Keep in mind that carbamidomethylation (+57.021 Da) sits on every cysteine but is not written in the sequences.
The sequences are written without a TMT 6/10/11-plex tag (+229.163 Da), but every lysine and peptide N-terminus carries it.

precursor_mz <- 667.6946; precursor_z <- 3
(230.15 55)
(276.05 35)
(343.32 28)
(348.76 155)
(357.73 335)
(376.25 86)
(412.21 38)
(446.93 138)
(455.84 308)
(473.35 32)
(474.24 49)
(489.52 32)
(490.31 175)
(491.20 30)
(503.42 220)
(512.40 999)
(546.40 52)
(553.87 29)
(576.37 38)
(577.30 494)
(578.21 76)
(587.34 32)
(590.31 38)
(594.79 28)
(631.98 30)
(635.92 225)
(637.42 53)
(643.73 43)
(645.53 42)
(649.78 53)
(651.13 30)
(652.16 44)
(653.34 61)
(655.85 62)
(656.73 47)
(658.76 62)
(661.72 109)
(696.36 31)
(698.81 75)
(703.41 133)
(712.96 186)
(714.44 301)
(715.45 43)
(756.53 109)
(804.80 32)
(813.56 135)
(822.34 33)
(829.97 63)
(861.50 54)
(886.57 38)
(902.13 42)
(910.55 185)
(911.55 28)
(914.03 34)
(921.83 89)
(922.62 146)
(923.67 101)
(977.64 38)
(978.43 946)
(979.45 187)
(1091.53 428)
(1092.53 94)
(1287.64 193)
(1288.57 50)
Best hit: LCSICDLPVHSNK (prob. 99%)
Modified residues: only the fixed ones; Formula: C80[13C]8H147N21[15N]2O25S2; Theoretical neutral mass: 2000.0589 Da; Precursor error: +1.5 ppm; Intensity explained: 77%; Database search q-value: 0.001; Protein: Matrin-3 (MATR3, P43243); Protein's organism: Homo sapiens; Cleavage: one end was not made by the enzyme; Order taken from the database: C2-S3, C5-D6
Assigned peaks: 343.32 b1+, 357.73 y4++, 376.25 y1+, 446.93 y6-H2O++, 455.84 y6++, 473.35 y2-NH3+, 490.31 y2+, 491.20 y2+ isotope, 503.42 b2+ or y7-H2O++, 512.40 y7++, 546.40 b7++, 577.30 y3+, 578.21 y3+ isotope, 590.31 b3+, 594.79 b8++, 649.78 y9++, 661.72 parent-H2O+++, 696.36 y4-H2O+, 703.41 b4+, 712.96 b10++, 714.44 y4+, 715.45 y4+ isotope, 756.53 b11++, 813.56 y5+ or b12++, 829.97 y12++, 910.55 y6+, 911.55 y6+ isotope, 978.43 b6+, 979.45 b6+ isotope, 1091.53 b7+, 1092.53 b7+ isotope, 1287.64 b9+, 1288.57 b9+ isotope

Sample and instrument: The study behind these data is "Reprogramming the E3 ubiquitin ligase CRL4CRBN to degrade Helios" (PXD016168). Taxonomy: Homo sapiens. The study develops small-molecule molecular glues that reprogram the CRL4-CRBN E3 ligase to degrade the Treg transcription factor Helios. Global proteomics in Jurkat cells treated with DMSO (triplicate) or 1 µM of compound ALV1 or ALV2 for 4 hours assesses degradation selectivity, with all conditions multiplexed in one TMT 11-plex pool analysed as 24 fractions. Sample details: run type: fraction series; strain: Jurkat; material: cells; health: T-cell acute lymphoblastic leukemia cell line; time: 4 hours; tmt channels: vehicle (DMSO) x3, ALV1 1 µM, ALV2 1 µM; fraction: 4. The digest was prepared with trypsin. Instrument: Orbitrap Fusion Lumos; fragmentation: CID. Low-resolution MS/MS; allow 0.5 m/z on fragment masses.